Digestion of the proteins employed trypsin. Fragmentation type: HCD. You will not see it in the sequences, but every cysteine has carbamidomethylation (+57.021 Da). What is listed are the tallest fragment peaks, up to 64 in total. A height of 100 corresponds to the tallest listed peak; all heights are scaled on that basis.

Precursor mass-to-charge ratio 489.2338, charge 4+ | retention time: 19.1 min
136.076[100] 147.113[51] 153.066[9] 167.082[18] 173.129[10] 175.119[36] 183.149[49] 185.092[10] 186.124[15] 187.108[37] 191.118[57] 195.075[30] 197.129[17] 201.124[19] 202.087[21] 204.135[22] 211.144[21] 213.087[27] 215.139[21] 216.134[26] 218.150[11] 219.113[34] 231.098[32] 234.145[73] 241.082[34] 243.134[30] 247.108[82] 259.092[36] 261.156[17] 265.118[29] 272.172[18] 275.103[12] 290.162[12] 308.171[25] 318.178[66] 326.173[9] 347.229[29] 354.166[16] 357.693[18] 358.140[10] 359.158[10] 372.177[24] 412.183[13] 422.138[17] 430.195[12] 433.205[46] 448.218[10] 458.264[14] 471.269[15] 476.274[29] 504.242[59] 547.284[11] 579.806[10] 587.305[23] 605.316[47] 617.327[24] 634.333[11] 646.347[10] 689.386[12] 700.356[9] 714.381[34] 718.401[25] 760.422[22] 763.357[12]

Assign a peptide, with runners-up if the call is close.
EYM[Oxidation]TGPTHGIHPLAN[Deamidated]GGGK
Reliability: very strong, 98%

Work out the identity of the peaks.
136.08 Imm-Y, 318.18 y4, 504.24 y6, 147.11 y1, 433.21 y5, 187.11 y2-NH3, 714.38 y8, 265.12 a2, 308.17 int(HGI), 617.33 y7, 204.14 y2, 357.69 y8^2, 261.16 y3, 422.14 b3-H2O, 186.12 y2-H2O, 275.10 b2-H2O, 579.81 y12^2

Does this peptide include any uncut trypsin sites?
No, none.

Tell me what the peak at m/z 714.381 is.
The peak at m/z 714.381 comes from y8, that is, the last 8 residues (PLANGGGK), charge 1+.

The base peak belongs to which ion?
m/z 136.076: Imm-Y, the immonium ion of tyrosine.

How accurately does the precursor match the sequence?
The computed m/z is 489.2335; the error is therefore +0.5 ppm.